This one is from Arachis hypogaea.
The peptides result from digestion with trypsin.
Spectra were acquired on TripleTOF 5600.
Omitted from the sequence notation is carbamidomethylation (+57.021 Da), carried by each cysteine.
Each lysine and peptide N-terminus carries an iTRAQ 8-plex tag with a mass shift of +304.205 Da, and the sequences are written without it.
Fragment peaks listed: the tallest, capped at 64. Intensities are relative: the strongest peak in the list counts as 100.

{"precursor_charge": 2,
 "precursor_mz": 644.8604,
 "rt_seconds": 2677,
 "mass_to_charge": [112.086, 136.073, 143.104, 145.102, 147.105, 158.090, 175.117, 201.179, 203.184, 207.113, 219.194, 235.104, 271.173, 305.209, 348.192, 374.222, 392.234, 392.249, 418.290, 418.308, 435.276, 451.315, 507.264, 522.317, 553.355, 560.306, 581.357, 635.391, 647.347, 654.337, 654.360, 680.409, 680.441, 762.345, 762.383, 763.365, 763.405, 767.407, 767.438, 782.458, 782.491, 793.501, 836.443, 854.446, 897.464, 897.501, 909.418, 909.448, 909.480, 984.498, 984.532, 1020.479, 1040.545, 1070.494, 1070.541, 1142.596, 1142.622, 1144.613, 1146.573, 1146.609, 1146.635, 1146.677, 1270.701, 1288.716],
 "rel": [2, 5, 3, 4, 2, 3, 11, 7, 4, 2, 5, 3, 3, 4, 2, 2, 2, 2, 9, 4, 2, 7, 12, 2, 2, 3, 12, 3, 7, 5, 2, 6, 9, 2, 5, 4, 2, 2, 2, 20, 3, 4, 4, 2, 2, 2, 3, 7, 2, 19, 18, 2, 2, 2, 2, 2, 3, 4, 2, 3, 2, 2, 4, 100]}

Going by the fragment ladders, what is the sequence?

With m/z 644.8604 and charge 2+, the precursor has a neutral mass of 1287.706 Da.

y series, reading in from the C-terminus, initial value water plus a proton (19.018):
y1 175.117: +156.099 = R
y3 435.276: +260.159 = a mass that would fit F + L/I
y5 635.391: +200.115 = a mass that would fit L/I + S, or T + V
y6 782.458: +147.067 = F
Difference between MH+ and the last y ion: 506.26 = a mass that would fit D + S, after taking off the terminal +304.21

b ladder, starting at 1.007 for a proton, read from the N-terminus:
b1 392.249: +391.242 = S with the terminal +304.21
b2 507.264: +115.015 = D
b3 654.337: +147.073 = F
b4 767.438: +113.101 = L/I

Given the precursor mass, the b ion at 767.438 and the y ion at 435.276 break bonds that are 87.01 apart: S

That gives SDFLS<260.159>R; these steps do not settle the rest. Read L as L or I.

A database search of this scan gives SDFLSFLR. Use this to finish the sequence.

260.159 Da is FL, whose residues add up to 260.152.
Its calculated mass is 1287.713 Da, and the precursor gives 1287.706.

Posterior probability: 99%
Peak labels: y1-NH3 = 158.090 | y1 = 175.117 | y2-NH3 = 271.173 | b1 = 392.249 | y3 = 435.276 | b2 = 507.264 | y5 = 635.391 | b3 = 654.337 | b4 = 767.438 | y6 = 782.458 | b5-H2O = 836.443 | b5 = 854.446 | precursor = 1288.716